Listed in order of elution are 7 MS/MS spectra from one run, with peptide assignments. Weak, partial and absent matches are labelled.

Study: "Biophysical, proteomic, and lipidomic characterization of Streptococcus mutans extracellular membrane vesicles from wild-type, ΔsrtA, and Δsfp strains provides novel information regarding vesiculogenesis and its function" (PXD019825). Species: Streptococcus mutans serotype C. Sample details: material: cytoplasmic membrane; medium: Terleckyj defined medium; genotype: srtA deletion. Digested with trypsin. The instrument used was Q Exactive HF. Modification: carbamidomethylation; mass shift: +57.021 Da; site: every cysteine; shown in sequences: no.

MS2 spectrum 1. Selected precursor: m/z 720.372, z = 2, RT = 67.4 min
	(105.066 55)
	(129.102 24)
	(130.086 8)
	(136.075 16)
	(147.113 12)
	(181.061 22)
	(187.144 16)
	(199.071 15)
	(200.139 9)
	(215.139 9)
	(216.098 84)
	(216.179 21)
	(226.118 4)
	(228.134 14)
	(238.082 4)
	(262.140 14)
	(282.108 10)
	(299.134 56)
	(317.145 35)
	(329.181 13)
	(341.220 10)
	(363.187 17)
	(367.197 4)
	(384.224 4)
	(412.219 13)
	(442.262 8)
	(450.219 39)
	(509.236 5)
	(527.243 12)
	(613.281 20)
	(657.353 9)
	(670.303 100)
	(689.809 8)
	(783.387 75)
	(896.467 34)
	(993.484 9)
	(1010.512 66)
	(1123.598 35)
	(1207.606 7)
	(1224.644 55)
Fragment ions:
y1-18	129.102
y1-17	130.086
imm(Y)	136.075
y1	147.113
int(TL-28)	187.144
b2-17	199.071
int(LN-28)	200.139
int(TL)	215.139
b2	216.098
int(LN)	228.134
y2	262.140
b3-18	299.134
b3	317.145
int(TLN)	329.181
int(LNL)	341.220
y3	363.187
b4-18	412.219
int(TLNL)	442.262
y4	450.219
b5-17	527.243
y5	613.281
b6	657.353
y6	670.303
y7	783.387
y8	896.467
y9-17	993.484
y9	1010.512
y10	1123.598
y11	1224.644
Candidates:
#1 SQTLNLLGYSTDK [almost certain, 99%]
Bond coverage: 11 of 12
From protein: Uncharacterized protein (A0A0D6A7J8)
Protein positions: 56-68
Observed mass: 1438.729 Da

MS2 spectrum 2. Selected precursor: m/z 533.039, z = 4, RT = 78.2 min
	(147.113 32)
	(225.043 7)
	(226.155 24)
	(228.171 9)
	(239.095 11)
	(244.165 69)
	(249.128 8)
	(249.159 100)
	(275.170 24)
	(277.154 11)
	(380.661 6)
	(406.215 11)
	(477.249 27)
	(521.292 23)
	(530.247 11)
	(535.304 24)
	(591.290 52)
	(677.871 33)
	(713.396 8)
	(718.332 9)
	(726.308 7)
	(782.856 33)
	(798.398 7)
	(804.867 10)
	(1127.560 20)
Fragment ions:
y1	147.113
b2	228.171
y3	275.170
y4	406.215
y5	477.249
b9^2+	535.304
y6	591.290
b12^2+	677.871
Candidates:
#1 VKETDRIQVVADALNAMGAK [highly likely, 90%]
Bond coverage: 8 of 19
From protein: 3-phosphoshikimate 1-carboxyvinyltransferase (aroA, Q8DUV8)
Protein positions: 338-357
Observed mass: 2128.127 Da

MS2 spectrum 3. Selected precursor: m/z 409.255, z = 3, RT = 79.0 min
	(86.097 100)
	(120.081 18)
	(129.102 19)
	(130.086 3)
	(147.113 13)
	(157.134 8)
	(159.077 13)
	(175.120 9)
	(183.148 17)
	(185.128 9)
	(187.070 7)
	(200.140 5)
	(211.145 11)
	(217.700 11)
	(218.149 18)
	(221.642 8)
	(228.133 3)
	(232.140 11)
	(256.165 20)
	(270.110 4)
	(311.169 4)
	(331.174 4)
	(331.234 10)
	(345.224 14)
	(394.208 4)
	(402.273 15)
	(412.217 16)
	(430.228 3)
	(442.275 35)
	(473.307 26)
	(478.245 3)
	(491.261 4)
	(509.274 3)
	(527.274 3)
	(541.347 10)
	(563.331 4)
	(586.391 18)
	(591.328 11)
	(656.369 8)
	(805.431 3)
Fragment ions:
imm(L/I)	86.097
y1-18	129.102
y1-17	130.086
y1	147.113
int(LA-28)	157.134
int(PI-28)	183.148
int(LA)	185.128
a2	200.140
int(PI)	211.145
y2	218.149
b2	228.133
int(LAA)	256.165
b3-18	311.169
y3	331.234
y4	402.273
b4-18	412.217
b4	430.228
y5	473.307
b5-18	509.274
b5	527.274
y6	586.391
Candidates:
#1 INTTPILAALAK [almost certain, 99%]
Bond coverage: 9 of 11
From protein: Phosphotransferase family protein (IGS65_005795, A0AAX1K1D4)
Protein positions: 35-46
Observed mass: 1224.743 Da
Apparently also in the isolation window: KWYIVDATDVPLGR/4 at m/z 408.97, with y1 175.120, y2 232.140, y3 345.224, y4 442.275, b3 478.245, y5 541.347, b4 591.328, y6 656.369

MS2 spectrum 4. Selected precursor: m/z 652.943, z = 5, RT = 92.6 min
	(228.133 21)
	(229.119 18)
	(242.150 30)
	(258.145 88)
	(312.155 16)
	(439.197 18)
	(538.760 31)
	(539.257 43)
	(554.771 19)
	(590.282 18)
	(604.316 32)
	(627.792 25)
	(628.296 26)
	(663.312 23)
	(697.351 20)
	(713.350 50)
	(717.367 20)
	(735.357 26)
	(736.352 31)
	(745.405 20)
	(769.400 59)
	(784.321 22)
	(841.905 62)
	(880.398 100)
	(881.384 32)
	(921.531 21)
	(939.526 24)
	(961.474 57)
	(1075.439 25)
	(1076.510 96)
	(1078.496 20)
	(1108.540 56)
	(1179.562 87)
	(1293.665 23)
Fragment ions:
b3	242.150
int(GTV)	258.145
int(PVD)	312.155
y10^2+	554.771
y11^2+	590.282
y7	745.405
b10-18	921.531
b10	939.526
y9	961.474
y10	1108.540
y11	1179.562
Candidates:
#1 GIAIKPSGNTVYAPVDGTVQIAFDTGHAYGIK [about even, 60%]
Observed mass: 3259.679 Da

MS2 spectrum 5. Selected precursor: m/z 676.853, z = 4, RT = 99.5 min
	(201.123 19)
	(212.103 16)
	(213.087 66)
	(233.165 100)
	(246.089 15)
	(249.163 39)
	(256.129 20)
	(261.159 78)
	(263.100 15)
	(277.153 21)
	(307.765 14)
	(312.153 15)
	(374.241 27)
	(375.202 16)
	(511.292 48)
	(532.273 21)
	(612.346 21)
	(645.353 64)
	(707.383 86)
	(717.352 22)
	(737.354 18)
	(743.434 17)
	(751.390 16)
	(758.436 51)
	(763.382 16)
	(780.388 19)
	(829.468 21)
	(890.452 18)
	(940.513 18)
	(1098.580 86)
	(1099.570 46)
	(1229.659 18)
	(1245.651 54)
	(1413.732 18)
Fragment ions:
int(LS)	201.123
int(NP)	212.103
int(PD)	213.087
a2	233.165
int(SPA)	256.129
b2	261.159
int(IY)	277.153
int(PDV)	312.153
b3	374.241
y4	511.292
y5	612.346
y13^2+	707.383
b6	780.388
y8	940.513
y10	1098.580
y11	1245.651
y13	1413.732
Candidates:
#1 FIIYENPDVLSPAFGTNTLTHNIK [highly likely, 90%]
Bond coverage: 9 of 23
From protein: YfhO family protein (IGS65_007125, A0AAX1K1T0)
Protein positions: 690-713
Observed mass: 2703.383 Da

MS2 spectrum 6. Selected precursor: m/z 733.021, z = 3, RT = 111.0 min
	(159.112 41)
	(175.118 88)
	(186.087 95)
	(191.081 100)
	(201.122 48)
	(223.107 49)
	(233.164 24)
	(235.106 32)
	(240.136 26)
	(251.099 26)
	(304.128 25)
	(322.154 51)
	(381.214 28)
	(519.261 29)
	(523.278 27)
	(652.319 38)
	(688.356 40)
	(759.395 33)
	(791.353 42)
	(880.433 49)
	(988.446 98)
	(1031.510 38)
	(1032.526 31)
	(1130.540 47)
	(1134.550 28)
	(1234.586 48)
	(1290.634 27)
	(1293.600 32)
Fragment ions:
b2	186.087
y2-17	201.122
y3	381.214
y5	523.278
y6	652.319
b7	791.353
y8	880.433
y10	1130.540
y11	1293.600
Candidates:
#1 GQYVDDLIYSYDLEAAYAK [highly likely, 90%]
Bond coverage: 8 of 18
From protein: GNAT family N-acetyltransferase (IGS65_007065, A0AAX1K195)
Protein positions: 145-163
Observed mass: 2196.041 Da

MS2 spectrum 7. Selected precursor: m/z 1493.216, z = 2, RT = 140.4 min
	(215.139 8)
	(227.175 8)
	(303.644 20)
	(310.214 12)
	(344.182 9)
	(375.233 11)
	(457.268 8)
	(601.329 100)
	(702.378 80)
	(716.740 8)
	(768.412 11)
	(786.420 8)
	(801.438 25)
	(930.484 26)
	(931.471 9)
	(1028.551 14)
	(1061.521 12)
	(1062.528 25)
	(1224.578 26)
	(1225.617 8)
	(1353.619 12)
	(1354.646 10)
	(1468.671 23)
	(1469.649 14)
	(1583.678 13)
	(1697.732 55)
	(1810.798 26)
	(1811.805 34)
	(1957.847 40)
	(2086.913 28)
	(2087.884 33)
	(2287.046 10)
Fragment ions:
int(LT)	215.139
b2	227.175
b3-18	310.214
int(TLE)	344.182
y3	375.233
y5	601.329
y6	702.378
b7-18	768.412
b7	786.420
y7	801.438
y8	930.484
b9	1028.551
y9	1061.521
y10	1224.578
y11	1353.619
y12	1468.671
y13	1583.678
y14	1697.732
y15	1810.798
y15 13C	1811.805
y16	1957.847
y17	2086.913
y19	2287.046
Candidates:
#1 ILTLEESLEFLNDDEYMEVTPESIR [almost certain, 99%]
Bond coverage: 17 of 24
From protein: Large ribosomal subunit assembly factor BipA (typA, A0AAX1JZJ9)
Protein positions: 567-591
Observed mass: 2984.417 Da